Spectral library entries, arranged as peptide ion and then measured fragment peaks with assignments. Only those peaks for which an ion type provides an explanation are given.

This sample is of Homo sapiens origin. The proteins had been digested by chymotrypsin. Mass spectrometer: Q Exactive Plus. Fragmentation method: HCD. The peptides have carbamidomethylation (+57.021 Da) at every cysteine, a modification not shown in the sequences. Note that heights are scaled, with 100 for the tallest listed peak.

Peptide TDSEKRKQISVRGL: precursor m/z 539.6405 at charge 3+
700.92;100 y12++
467.62;76 y12+++
533.64;45 p-H2O+++
505.96;34 y13+++
592.88;34 y10++
758.43;33 y13++
217.08;30 b2+
189.09;22 a2+
657.40;19 y11++
531.33;16 y5+
644.41;16 y6+
528.83;14 y9++
692.41;11 y12-NH3++
487.26;6 b8++
691.91;5 y12-H2O++
478.74;5 b8-NH3++
423.23;5 b7++
535.28;5 b9-NH3++
199.07;5 b2-H2O+
584.37;4 y10-NH3++
304.11;4 b3+
Conf.: 0.99

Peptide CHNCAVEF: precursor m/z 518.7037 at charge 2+
120.08;100 imm. F
166.09;89 y1+
277.12;83 y2-H2O+
643.21;59 b5+
110.07;39 imm. H
742.27;35 b6+
102.06;27 imm. E
298.10;26 b2+
572.17;23 b4+
871.32;15 b7+
412.14;13 b3+
714.28;11 a6+
286.59;11 b4++
615.21;10 a5+
229.12;9 VE internal
322.11;9 b5++
725.25;7 b6-NH3+
346.12;6 NCA internal
201.12;6 VE-CO internal
295.13;5 y2+
854.29;4 b7-NH3+
Conf.: 0.99

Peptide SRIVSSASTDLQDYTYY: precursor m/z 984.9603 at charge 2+
136.08;100 imm. Y
1004.50;47 b10+
345.14;41 y2+
237.12;39 YT-CO internal
1360.67;34 b13+
1245.64;31 b12+
265.12;29 YT internal
1117.58;27 b11+
456.29;23 b4+
701.39;20 b7+
244.09;15 QD internal
362.13;14 DYT-H2O internal
1523.74;14 b14+
889.47;13 b9+
788.43;12 b8+
1624.78;12 b15+
101.07;11 imm. Q
357.18;11 DLQ internal
680.84;10 b13++
251.10;10 DY-CO internal
1606.78;10 b15-H2O+
502.75;10 b10++
380.15;9 DYT internal
182.08;9 y1+
630.36;9 b6+
543.32;8 b5+
812.90;7 b15++
242.15;7 LQ internal
279.10;7 DY internal
247.11;6 YT-H2O internal
559.30;6 b11++
804.38;5 b15-NH3++
1217.65;5 a12+
446.19;5 y3+
244.14;4 b2+
407.16;4 QDY internal
Conf.: 0.99

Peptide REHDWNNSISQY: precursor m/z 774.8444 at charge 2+
520.22;100 b8++
216.10;97 SQ internal
511.21;87 b8-H2O++
1152.52;76 b9+
1124.52;61 a9+
538.24;51 b4+
611.28;37 b10-H2O++
293.11;35 y2-NH3+
292.13;34 y2-H2O+
380.15;34 y3-NH3+
476.70;30 b7++
1039.42;27 b8+
136.08;26 imm. Y
611.77;26 b10-NH3++
397.17;24 y3+
310.14;23 y2+
110.07;23 imm. H
568.25;22 b9-NH3++
182.08;21 y1+
101.07;21 imm. Q
1021.42;20 b8-H2O+
684.31;19 b11++
724.32;19 b5+
620.28;18 b10++
1221.53;17 b10-H2O+
567.75;17 b9-H2O++
952.40;17 b7+
1239.53;17 b10+
423.21;16 b3+
838.36;16 b6+
201.12;14 SI internal
286.15;12 b2+
Conf.: 0.99

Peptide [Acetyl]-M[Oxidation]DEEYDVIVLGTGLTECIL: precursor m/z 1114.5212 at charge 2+
563.17;100 b4+
374.12;88 DEE internal
841.25;74 b6+
940.32;73 b7+
434.12;41 b3+
726.23;40 b5+
1053.41;40 b8+
190.05;39 b1+
245.08;32 DE internal
246.13;25 CI-CO internal
274.12;18 CI internal
537.18;15 DEEY internal
405.22;14 y3+
945.46;14 y9-H2O+
305.08;13 b2+
823.24;13 b6-H2O+
391.13;13 TEC internal
963.48;12 y9+
1152.47;12 b9+
245.19;11 y2+
504.21;11 LTEC internal
1076.56;10 y10+
356.11;9 DEE-H2O internal
545.16;8 b4-H2O+
133.04;8 imm. C(cam)
231.10;7 TE internal
406.13;6 a3+
290.08;6 EC internal
708.22;6 b5-H2O+
259.09;5 EE internal
241.08;5 b2-CH4SO+
499.17;5 b4-CH4SO+
136.08;5 imm. Y
Conf.: 0.99

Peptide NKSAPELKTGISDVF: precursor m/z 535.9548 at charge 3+
120.08;100 imm. F
166.09;81 y1+
671.35;18 b13++
401.21;17 b4+
226.12;14 b2-NH3+
243.15;13 b2+
209.09;11 PE-H2O internal
330.18;6 b3+
740.40;5 b7+
662.85;4 b13-NH3++
343.23;4 LKT internal
265.15;4 y2+
340.19;4 PEL internal
312.17;3 b3-H2O+
227.10;3 PE internal
383.20;3 b4-H2O+
468.28;3 PELK internal
225.14;3 b2-H2O+
662.35;3 b13-H2O++
171.11;3 GI internal
272.16;3 TGI internal
627.31;3 b6+
258.15;3 GIS internal
143.12;3 GI-CO internal
201.12;2 IS internal
400.25;2 LKTG internal
513.78;2 b10++
Conf.: 0.99